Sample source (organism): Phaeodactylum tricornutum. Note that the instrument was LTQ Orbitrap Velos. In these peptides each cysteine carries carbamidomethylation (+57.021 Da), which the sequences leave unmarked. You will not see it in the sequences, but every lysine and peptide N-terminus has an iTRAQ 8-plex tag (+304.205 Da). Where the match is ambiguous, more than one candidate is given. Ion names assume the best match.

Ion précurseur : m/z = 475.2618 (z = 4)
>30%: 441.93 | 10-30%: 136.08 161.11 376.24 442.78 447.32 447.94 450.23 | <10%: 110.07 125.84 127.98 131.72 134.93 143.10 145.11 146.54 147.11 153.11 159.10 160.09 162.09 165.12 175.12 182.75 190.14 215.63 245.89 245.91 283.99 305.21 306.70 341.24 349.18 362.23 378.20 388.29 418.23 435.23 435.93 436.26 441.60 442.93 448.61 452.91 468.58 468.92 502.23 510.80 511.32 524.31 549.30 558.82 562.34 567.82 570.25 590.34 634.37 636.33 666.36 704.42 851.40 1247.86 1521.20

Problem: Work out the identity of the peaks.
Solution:
mz,ion
175.12,y1 +R
349.18,y3 +SS
450.23,y4 +T
549.30,y5 +V
636.33,y6 +S
442.78,b2²⁺ +M(ox)K
524.31,b3²⁺ +Y
567.82,b4²⁺ +S
558.82,b4-H2O²⁺
666.36,b6-H2O²⁺
136.08,immonium Y
305.21,whole tag

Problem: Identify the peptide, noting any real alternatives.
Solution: M(ox)KYSQSVTSSR
Est. probability: 0.99